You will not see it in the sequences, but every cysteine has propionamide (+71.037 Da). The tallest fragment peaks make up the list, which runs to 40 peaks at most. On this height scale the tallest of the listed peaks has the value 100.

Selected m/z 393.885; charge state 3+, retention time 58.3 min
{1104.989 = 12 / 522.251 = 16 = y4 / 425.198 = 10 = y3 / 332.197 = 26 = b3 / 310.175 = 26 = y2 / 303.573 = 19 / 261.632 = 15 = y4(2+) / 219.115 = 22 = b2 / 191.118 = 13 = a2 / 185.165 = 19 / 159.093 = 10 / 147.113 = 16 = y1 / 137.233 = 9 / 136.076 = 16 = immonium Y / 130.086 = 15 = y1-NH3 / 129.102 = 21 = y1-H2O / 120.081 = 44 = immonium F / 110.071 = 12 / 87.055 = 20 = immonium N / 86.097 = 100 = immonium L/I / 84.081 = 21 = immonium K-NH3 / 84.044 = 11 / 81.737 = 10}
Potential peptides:
- AFIVLNPDYK 0.99
Modified residues: none
Chemical formula: C57H86N12O15
Bond coverage: 6 of 9
From protein: medium-chain acyl-CoA ligase (ACSM3, F1MES1)
Precursor neutral mass: 1178.633 Da
Residues the ladder does not order: A1-F2, V4-N6

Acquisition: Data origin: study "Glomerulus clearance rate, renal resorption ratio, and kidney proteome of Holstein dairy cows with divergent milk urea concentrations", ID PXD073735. The sample comes from Bos taurus. Sample conditions: strain: German Holstein; material: kidney cortex and medulla; medium: total mixed ration, 15% crude protein. Proteolysis was carried out with trypsin. What were the spectra measured on? Q Exactive HF.